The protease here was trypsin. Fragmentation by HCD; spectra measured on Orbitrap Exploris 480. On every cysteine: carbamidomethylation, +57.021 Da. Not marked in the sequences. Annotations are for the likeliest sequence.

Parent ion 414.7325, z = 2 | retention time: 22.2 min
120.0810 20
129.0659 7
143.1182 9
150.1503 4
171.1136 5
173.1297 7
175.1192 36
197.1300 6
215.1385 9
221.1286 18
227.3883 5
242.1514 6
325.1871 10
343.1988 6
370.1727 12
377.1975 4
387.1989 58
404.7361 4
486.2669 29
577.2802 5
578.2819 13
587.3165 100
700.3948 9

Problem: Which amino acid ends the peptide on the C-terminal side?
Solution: Arginine, written R.

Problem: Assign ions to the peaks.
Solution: 175.1192 y1+; 387.1989 y3+; 486.2669 y4+; 587.3165 y5+; 700.3948 y6+; 129.0659 b2+; 242.1514 b3+; 343.1988 b4+; 370.1727 y3-NH3+; 325.1871 b4-H2O+; 143.1182 int GI-CO; 171.1136 int GI; 197.1300 int VP; 215.1385 int IT

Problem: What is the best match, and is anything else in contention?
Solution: AGITVPDR
P(correct): 99%
Alternative assignments: none

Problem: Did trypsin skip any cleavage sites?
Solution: It has none.

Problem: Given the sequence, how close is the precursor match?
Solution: That is an error of +0.4 ppm, since the calculated m/z is 414.7323.